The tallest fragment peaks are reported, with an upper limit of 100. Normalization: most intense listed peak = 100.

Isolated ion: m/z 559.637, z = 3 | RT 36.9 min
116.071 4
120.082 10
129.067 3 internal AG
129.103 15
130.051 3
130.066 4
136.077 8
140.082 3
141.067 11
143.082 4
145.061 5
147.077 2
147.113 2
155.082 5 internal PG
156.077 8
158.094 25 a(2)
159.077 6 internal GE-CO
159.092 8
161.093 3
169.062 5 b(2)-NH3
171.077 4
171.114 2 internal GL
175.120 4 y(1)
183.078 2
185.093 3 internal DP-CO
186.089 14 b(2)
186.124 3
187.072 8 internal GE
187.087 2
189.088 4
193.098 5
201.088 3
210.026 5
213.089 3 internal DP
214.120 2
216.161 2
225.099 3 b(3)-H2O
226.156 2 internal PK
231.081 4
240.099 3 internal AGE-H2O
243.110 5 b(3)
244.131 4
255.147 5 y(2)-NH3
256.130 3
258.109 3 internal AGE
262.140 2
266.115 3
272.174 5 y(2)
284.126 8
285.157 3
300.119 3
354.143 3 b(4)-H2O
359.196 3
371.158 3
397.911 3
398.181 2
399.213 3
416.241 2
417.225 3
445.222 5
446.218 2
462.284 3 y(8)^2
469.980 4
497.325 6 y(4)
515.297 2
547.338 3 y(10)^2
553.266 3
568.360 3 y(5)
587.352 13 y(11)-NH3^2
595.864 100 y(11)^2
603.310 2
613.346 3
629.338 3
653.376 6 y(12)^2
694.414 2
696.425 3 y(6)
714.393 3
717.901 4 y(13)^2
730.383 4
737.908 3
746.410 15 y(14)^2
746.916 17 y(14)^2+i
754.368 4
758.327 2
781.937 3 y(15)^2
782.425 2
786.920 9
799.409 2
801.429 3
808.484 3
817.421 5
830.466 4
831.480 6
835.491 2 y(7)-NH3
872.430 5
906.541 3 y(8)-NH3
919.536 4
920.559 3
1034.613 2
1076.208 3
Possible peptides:
1. NAGEDPGLARQAPKPR	99%
Mods: none; Formula: C70H117N25O23; Species: Homo sapiens; Neutral mass: 1675.889 Da; Order not shown by the fragments: G7-L8, A9-R10, P13-K14

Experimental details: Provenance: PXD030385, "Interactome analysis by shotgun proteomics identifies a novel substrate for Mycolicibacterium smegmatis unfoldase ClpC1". Sample from Mycolicibacterium smegmatis MC2 155. Sample details: strain: MC2155; treatment: anti-FLAG co-immunoprecipitation. Proteolytic enzyme: trypsin. Spectra were acquired on Q Exactive.